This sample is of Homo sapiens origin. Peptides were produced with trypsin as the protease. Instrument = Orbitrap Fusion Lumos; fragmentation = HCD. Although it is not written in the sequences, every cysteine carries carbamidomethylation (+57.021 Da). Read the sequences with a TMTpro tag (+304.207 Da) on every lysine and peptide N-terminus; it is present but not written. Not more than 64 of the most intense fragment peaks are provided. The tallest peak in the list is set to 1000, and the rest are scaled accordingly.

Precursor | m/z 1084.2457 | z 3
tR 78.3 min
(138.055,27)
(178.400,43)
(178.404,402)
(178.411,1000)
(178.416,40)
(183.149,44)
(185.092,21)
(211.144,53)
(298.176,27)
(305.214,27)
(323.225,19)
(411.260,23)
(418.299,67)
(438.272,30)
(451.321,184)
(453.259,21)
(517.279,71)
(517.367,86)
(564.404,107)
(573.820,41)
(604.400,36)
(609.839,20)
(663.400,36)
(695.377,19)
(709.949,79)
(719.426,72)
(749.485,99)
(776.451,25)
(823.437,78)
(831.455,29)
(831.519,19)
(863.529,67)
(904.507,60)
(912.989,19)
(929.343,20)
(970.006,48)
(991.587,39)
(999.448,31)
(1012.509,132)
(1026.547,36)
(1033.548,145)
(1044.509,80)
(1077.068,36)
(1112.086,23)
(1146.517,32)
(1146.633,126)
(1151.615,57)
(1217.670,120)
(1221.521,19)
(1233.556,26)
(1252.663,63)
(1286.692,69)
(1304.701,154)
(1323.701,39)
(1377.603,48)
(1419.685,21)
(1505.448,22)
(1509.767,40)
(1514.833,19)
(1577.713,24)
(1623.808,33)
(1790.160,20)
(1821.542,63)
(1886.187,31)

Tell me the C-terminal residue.
Lysine, K.

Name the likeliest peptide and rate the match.
LVSDGQELASPLLNGEATCQNGQLK (0.99)

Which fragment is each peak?
m/z 298.18: int SPL
m/z 305.21: whole tag
m/z 411.26: int SPLL
m/z 418.30: b1
m/z 438.27: int PLLN
m/z 451.32: y1
m/z 517.37: b2
m/z 564.40: y2
m/z 604.40: b3
m/z 719.43: b4
m/z 749.49: y4
m/z 776.45: b5
m/z 863.53: y5
m/z 904.51: b6
m/z 991.59: y6
m/z 1033.55: b7
m/z 1146.63: b8
m/z 1151.62: y7
m/z 1217.67: b9
m/z 1252.66: y8
m/z 1286.69: b10-H2O
m/z 1304.70: b10
m/z 1323.70: y9
m/z 1509.77: y11
m/z 1514.83: b12
m/z 1623.81: y12

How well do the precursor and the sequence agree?
We calculate m/z 1084.2460, so the error is -0.2 ppm.

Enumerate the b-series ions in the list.
b1, b2, b3, b4, b5, b6, b7, b8, b9, b10 and b12.

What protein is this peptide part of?
Zinc finger protein 239 (ZNF239, Q16600), residues 120 to 144.